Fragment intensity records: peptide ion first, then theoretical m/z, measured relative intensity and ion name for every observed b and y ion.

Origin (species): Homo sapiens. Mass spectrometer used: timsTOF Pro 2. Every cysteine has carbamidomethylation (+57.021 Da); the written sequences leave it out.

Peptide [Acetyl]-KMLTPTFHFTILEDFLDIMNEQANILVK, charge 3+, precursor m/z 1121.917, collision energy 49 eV
<peaks>
415.237 ... 87 b3
824.442 ... 63 y14^2
998.513 ... 28 b8
1003.019 ... 92 y17^2
1046.527 ... 62 b17^2
1059.561 ... 19 y18^2
1103.069 ... 69 b18^2
1145.581 ... 100 b9
1376.207 ... 49 y23^2
1500.809 ... 16 y13
</peaks>

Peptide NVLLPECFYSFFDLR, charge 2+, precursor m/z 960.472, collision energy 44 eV
<peaks>
214.119 ... 53 b2
288.203 ... 100 y2
327.203 ... 82 b3
440.287 ... 93 b4
537.340 ... 15 b5
697.367 ... 24 y5
784.399 ... 57 y6
947.462 ... 23 y7
1094.531 ... 38 y8
1136.544 ... 13 b9
1254.561 ... 27 y9
1383.604 ... 28 y10
1480.657 ... 21 y11
1593.741 ... 44 y12
</peaks>

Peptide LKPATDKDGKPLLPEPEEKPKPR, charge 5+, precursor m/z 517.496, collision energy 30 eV
<peaks>
242.186 ... 91 b2
272.172 ... 90 y2
400.267 ... 85 y3
490.780 ... 99 y8^2
497.319 ... 75 y4
555.301 ... 60 y9^2
576.325 ... 47 b11^2
603.828 ... 100 y10^2
625.414 ... 68 y5
626.351 ... 38 b6
632.867 ... 69 b12^2
660.370 ... 62 y11^2
754.446 ... 37 b7
754.457 ... 50 y6
765.438 ... 87 y13^2
802.456 ... 35 b15^2
883.500 ... 57 y7
926.494 ... 34 b9
980.552 ... 61 y8
1109.595 ... 30 y9
1206.648 ... 39 y10
1235.687 ... 6 y22^2
</peaks>

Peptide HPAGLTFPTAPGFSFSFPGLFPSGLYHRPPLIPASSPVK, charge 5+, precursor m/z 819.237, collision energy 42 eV
<peaks>
235.119 ... 29 b2
289.158 ... 20 b6^2
343.234 ... 29 y3
411.219 ... 25 b8^2
430.266 ... 24 y4
456.282 ... 6 y9^2
461.743 ... 27 b9^2
476.262 ... 32 b5
497.261 ... 34 b10^2
517.298 ... 18 y5
553.334 ... 43 y11^2
574.298 ... 29 b12^2
577.309 ... 46 b6
685.388 ... 44 y7
691.349 ... 33 b14^2
699.914 ... 34 y13^2
724.378 ... 71 b7
781.446 ... 53 y14^2
798.472 ... 19 y8
821.430 ... 24 b8
837.988 ... 25 y15^2
866.499 ... 6 y16^2
910.015 ... 29 y17^2
911.556 ... 14 y9
922.478 ... 34 b9
958.541 ... 100 y18^2
993.515 ... 52 b10
1032.075 ... 53 y19^2
1088.618 ... 25 y20^2
1105.662 ... 15 y11
1117.128 ... 31 y21^2
1147.589 ... 16 b12
1165.655 ... 69 y22^2
1239.189 ... 22 y23^2
1294.658 ... 7 b13
1356.239 ... 18 y25^2
1615.790 ... 3 b16
</peaks>

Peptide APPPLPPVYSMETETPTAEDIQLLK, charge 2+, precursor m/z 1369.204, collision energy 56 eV
<peaks>
266.150 ... 7 b3
373.281 ... 7 y3
476.287 ... 48 b5
614.424 ... 56 y5
729.451 ... 29 y6
769.461 ... 8 b8
1019.556 ... 100 b10
1127.631 ... 39 y10
1458.769 ... 68 y13
1610.777 ... 32 b15
</peaks>